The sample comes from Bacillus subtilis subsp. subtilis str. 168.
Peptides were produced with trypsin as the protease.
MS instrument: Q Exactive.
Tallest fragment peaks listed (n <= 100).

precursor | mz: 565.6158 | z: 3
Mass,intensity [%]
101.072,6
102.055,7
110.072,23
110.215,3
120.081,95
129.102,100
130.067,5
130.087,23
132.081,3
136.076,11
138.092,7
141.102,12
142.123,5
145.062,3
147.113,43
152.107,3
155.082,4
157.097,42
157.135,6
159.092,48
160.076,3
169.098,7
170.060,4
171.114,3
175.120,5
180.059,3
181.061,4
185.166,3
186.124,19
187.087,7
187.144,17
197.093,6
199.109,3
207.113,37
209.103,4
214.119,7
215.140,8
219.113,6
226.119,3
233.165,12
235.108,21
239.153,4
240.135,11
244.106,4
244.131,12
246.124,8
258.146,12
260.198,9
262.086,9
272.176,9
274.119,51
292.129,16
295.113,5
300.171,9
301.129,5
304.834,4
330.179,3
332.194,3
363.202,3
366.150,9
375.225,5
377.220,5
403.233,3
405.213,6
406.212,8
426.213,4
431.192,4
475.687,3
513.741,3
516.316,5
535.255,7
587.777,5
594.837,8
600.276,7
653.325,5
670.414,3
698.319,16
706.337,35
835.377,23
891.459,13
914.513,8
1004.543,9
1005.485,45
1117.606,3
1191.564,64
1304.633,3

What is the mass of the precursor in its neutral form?
Result 1693.826 Da; calc: (m/z − 1.00728) × 3.

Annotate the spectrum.
y1 147.11; y2²⁺ 138.09; y3 406.21; y4 535.26; y5 698.32; y6 835.38; y8 1005.49; y9 1191.56; b2 157.10; b3 244.13; y1-NH3 130.09; y2-NH3 258.15; y9-NH3²⁺ 587.78; b3-H2O 226.12; a2 129.10; internal-GS 145.06; internal-GL 171.11; internal-SF-CO 207.11; internal-SF 235.11; internal-LW-CO 272.18; internal-GSF-H2O 274.12; internal-GSF 292.13; internal-LW 300.17; internal-HY 301.13; internal-GSFL 405.21; Q immonium 101.07; E immonium 102.06; H immonium 110.07; F immonium 120.08; Y immonium 136.08; W immonium 159.09

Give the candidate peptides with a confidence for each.
1) VGSFLWGLHYEMQK (99%)

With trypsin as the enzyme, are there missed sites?
The peptide contains none.

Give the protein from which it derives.
Oxygen-independent coproporphyrinogen-III oxidase-like protein HemZ (hemZ, Q796V8), residues 201 to 214.